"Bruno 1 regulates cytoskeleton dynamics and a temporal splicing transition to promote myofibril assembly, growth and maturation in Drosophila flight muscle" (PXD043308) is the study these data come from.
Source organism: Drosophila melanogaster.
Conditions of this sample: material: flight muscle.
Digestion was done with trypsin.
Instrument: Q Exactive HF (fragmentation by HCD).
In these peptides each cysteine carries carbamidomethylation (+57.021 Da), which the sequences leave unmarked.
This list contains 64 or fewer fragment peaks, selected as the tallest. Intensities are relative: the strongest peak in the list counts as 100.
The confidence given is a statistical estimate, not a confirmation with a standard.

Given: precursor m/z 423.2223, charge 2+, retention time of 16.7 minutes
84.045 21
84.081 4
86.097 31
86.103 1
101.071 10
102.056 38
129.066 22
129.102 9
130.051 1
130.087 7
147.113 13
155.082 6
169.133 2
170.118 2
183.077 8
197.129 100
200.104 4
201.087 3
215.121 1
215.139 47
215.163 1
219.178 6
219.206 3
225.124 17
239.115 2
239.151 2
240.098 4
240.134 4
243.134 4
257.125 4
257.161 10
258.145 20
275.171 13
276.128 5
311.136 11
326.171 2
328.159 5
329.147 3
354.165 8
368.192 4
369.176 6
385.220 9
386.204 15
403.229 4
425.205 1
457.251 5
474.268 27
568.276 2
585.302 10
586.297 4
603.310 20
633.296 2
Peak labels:
m/z 147.11: y1 +K
m/z 275.17: y2 +Q
m/z 403.23: y3 +Q
m/z 474.27: y4 +A
m/z 603.31: y5 +E
m/z 243.13: b2 +EI
m/z 129.10: y1-H2O
m/z 130.09: y1-NH3
m/z 257.16: y2-H2O
m/z 258.15: y2-NH3
m/z 385.22: y3-H2O
m/z 386.20: y3-NH3
m/z 585.30: y5-H2O
m/z 225.12: b2-H2O
m/z 354.17: b3-H2O
m/z 425.21: b4-H2O
m/z 102.06: a1
m/z 215.14: a2
m/z 183.08: EA-H2O internal
m/z 200.10: AQ internal
m/z 201.09: EA internal
m/z 257.13: QQ internal
m/z 311.14: EAQ-H2O internal
m/z 328.16: AQQ internal
m/z 329.15: EAQ internal
m/z 84.05: E-H2O immonium
m/z 84.08: K-NH3 immonium
m/z 86.10: L/I immonium
m/z 101.07: Q immonium
ID: EIEAQQK, 0.99
Calculated monoisotopic mass: 844.4290 Da
Precursor error: +1.2 ppm
Share of listed intensity explained: 67%
Backbone bonds with an ion: 5 of 6
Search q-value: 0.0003
Protein match: ATP synthase F(0) complex subunit e, mitochondrial (ATPsynE, O77134)
Organism: Drosophila melanogaster
Measured neutral mass: 844.430 Da